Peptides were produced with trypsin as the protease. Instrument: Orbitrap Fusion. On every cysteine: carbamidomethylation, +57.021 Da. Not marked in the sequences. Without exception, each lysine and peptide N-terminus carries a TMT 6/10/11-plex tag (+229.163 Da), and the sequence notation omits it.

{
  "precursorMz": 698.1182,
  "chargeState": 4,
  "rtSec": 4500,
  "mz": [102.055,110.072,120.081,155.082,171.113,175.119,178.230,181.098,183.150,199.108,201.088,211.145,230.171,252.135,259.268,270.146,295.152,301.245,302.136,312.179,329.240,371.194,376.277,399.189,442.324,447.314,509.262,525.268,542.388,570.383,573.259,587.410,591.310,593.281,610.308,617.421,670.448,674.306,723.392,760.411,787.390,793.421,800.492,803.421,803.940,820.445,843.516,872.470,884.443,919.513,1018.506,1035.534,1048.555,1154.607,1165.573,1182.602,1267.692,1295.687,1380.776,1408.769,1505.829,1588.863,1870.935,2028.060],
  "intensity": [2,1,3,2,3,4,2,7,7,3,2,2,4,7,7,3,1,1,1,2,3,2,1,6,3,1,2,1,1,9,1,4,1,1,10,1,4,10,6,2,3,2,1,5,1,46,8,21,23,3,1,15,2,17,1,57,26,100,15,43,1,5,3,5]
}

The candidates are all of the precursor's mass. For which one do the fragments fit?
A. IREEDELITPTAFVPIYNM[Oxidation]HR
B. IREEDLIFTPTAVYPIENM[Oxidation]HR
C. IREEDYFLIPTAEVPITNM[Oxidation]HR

Answer: C, IREEDYFLIPTAEVPITNM[Oxidation]HR. Count the b and y ions that match: 4 for A, 4 for B and 13 for C.

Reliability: 0.99
Peak annotations: 102.06 = E immonium, 110.07 = H immonium, 120.08 = F immonium, 171.11 = internal-PT-CO, 175.12 = y1, 181.10 = internal-PT-H2O, 183.15 = internal-IP-CO, 199.11 = internal-PT, 201.09 = internal-AE, 211.15 = internal-IP, 230.17 = intact tag, 252.14 = internal-PTA-H2O, 270.15 = internal-PTA, 295.15 = y2-NH3, 302.14 = internal-TAE, 312.18 = y2, 399.19 = internal-PTAE, 509.26 = b6-H2O^2, 573.26 = y4, 610.31 = y5-CH4SO, 674.31 = y5, 723.39 = y6-CH4SO, 787.39 = y6, 803.94 = b11^2, 820.45 = y7-CH4SO, 872.47 = b5, 884.44 = y7, 919.51 = y8-CH4SO, 1018.51 = b6-NH3, 1035.53 = b6, 1048.56 = y9-CH4SO, 1154.61 = a7, 1165.57 = b7-NH3, 1182.60 = b7, 1267.69 = a8, 1295.69 = b8, 1380.78 = a9, 1408.77 = b9, 1505.83 = b10, 1588.86 = b11-H2O